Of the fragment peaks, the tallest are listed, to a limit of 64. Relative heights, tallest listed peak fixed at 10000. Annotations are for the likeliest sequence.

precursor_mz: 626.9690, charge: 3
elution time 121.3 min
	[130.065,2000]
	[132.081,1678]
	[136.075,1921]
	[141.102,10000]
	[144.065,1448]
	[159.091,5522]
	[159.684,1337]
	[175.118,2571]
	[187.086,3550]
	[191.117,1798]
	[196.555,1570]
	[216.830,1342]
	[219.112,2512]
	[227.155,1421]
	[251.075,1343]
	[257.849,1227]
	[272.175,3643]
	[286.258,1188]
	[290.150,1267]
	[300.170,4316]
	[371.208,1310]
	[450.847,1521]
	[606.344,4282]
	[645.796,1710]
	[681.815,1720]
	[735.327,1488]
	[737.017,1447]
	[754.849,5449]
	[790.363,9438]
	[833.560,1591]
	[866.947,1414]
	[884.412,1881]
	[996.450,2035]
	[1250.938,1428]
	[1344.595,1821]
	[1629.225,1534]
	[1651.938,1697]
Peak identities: 136.075 imm. Y; 159.091 imm. W; 175.118 y1; 191.117 int(AF-CO); 219.112 int(AF); 272.175 a2; 290.150 int(AFA); 300.170 b2; 371.208 b3; 606.344 y5; 645.796 y10^2; 754.849 y12^2; 790.363 y13^2; 996.450 y8-NH3; 1344.595 b11
Suggested sequence: LWAFANYEYDAFGRR, probability 0.90
Modifications: none
Molecular formula: C89H119N23O23
Theoretical neutral mass: 1877.8849 Da
Precursor mass error: +0.1 ppm
Bond coverage: 6 of 14
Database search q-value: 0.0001
Protein's organism: Sparus aurata
Observed mass: 1877.885 Da

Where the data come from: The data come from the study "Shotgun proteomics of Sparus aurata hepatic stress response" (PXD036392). Source species: Sparus aurata. Cleaved with trypsin. Instrument = Q Exactive.